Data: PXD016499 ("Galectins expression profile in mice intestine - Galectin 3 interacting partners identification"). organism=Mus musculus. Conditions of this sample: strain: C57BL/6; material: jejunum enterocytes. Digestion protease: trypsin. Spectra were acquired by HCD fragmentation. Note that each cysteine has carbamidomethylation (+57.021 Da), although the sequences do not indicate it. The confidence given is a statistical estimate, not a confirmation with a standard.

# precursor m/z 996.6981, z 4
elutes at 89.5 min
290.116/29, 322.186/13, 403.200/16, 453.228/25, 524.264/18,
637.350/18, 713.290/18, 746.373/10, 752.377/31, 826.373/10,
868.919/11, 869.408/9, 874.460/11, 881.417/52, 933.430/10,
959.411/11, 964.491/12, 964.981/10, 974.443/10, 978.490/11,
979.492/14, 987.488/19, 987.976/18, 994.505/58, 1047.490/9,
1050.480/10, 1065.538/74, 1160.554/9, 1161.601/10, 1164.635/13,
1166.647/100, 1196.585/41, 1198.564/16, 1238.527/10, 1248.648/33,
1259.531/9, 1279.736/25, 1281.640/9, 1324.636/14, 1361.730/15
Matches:
#1 M(+15.99)AAISESNINLCGSHCGVSIGEDGPSQMALEDLAMFR - highly likely
Chemical formula: C163H263N47O59S5
Calculated monoisotopic mass: 3982.7628 Da
Mass error: +0.1 ppm
Share of listed intensity explained: 53%
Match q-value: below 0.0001
Protein: Transketolase (Tkt, P40142)
Residues: 402-438
Species: Mus musculus
Observed mass: 3982.763 Da
Order not shown by the fragments: M1-A3, S5-I9, C12-V18, S19-G24, P25-S26, F36-R37
Peak identities: 1065.538: y9, 994.505: y8, 881.417: y7, 1196.585: y10, 752.377: y6, 290.116: b3, 453.228: y3, 524.264: y4, 637.350: y5, 403.200: b4, 1324.636: y11, 322.186: y2, 959.411: b18^2+, 933.430: b9, 1238.527: b24^2+, 1050.480: b20-18^2+, 1047.490: b10, 1160.554: b11